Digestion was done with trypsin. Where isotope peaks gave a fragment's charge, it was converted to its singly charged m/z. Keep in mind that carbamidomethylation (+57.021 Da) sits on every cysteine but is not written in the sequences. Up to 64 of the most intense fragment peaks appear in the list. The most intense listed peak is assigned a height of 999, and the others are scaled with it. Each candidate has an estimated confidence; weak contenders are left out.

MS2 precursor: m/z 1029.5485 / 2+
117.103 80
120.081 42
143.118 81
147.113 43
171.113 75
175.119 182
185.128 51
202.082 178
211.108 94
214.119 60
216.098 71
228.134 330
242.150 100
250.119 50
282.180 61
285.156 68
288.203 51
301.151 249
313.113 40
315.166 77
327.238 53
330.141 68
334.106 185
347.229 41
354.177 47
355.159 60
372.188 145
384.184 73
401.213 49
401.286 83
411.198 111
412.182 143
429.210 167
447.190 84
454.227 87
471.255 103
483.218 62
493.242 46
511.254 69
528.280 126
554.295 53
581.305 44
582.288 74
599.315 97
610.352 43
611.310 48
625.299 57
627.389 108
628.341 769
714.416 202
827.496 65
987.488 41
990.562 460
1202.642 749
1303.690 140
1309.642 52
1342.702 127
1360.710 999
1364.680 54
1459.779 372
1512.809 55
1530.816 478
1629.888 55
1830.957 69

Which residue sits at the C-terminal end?
R = arginine.

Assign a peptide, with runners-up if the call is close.
VQSNVAVGTPDYISPEILR
Certainty: almost certain, 99%
Lower-ranked matches: -

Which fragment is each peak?
143.12 -> int VA-28 | 171.11 -> int VA | 175.12 -> y1 | 202.08 -> int SN | 211.11 -> b2-17 | 214.12 -> int NV | 216.10 -> int QS | 228.13 -> b2 | 285.16 -> int NVA | 288.20 -> y2 | 301.15 -> int SNV | 315.17 -> b3 | 330.14 -> int QSN | 372.19 -> int SNVA | 401.21 -> a4 | 401.29 -> y3 | 411.20 -> b4-18 | 412.18 -> b4-17 | 429.21 -> b4 | 511.25 -> b5-17 | 528.28 -> b5 | 581.31 -> b6-18 | 582.29 -> b6-17 | 599.32 -> b6 | 610.35 -> y5-17 | 714.42 -> y6 | 827.50 -> y7 | 990.56 -> y8 | 1202.64 -> y10 | 1303.69 -> y11 | 1342.70 -> y12-18 | 1360.71 -> y12 | 1459.78 -> y13 | 1512.81 -> y14-18 | 1530.82 -> y14 | 1629.89 -> y15 | 1830.96 -> y17

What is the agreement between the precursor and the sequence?
The computed m/z is 1029.5469; the error is therefore +1.5 ppm.

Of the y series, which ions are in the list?
y1, y2, y3, y6, y7, y8, y10, y11, y12, y13, y14, y15 and y17.

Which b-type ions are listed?
b2, b3, b4, b5 and b6.